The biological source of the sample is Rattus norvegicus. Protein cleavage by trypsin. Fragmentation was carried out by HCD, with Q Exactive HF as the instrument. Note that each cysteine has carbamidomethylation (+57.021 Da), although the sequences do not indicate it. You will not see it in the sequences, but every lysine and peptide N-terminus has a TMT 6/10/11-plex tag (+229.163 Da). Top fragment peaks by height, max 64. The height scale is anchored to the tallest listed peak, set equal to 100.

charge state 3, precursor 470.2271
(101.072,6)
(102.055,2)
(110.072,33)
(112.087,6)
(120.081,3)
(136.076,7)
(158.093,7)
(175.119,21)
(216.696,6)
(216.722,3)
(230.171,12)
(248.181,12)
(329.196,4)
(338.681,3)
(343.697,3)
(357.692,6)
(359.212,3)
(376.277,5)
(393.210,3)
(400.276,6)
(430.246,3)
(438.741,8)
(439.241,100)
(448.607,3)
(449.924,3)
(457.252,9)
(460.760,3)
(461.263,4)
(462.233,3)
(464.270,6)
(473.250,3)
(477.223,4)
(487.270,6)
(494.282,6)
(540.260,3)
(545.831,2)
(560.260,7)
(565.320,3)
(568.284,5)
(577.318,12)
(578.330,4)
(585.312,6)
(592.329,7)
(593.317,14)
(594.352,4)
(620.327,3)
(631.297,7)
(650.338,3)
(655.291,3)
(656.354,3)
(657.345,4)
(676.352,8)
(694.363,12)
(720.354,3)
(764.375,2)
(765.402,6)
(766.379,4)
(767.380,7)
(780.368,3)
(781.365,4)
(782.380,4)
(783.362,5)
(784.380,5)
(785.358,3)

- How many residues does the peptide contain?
  10 residues in total.

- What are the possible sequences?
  {"EAFHAM[Oxidation]AACR": "98%"}

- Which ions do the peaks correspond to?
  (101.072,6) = none
(102.055,2) = imm E
(110.072,33) = imm H
(112.087,6) = imm R-NH3
(120.081,3) = imm F
(136.076,7) = none
(158.093,7) = y1-NH3
(175.119,21) = y1
(216.696,6) = none
(216.722,3) = none
(230.171,12) = whole tag
(248.181,12) = none
(329.196,4) = none
(338.681,3) = none
(343.697,3) = none
(357.692,6) = b4 2+
(359.212,3) = b1
(376.277,5) = none
(393.210,3) = b5 2+
(400.276,6) = none
(430.246,3) = b2
(438.741,8) = none
(439.241,100) = none
(448.607,3) = none
(449.924,3) = none
(457.252,9) = none
(460.760,3) = none
(461.263,4) = none
(462.233,3) = none
(464.270,6) = none
(473.250,3) = none
(477.223,4) = y4
(487.270,6) = none
(494.282,6) = none
(540.260,3) = none
(545.831,2) = none
(560.260,7) = y5-CH4SO
(565.320,3) = none
(568.284,5) = none
(577.318,12) = b3
(578.330,4) = none
(585.312,6) = none
(592.329,7) = none
(593.317,14) = none
(594.352,4) = none
(620.327,3) = none
(631.297,7) = y6-CH4SO
(650.338,3) = none
(655.291,3) = none
(656.354,3) = none
(657.345,4) = none
(676.352,8) = none
(694.363,12) = none
(720.354,3) = none
(764.375,2) = none
(765.402,6) = none
(766.379,4) = none
(767.380,7) = none
(780.368,3) = none
(781.365,4) = none
(782.380,4) = none
(783.362,5) = none
(784.380,5) = none
(785.358,3) = none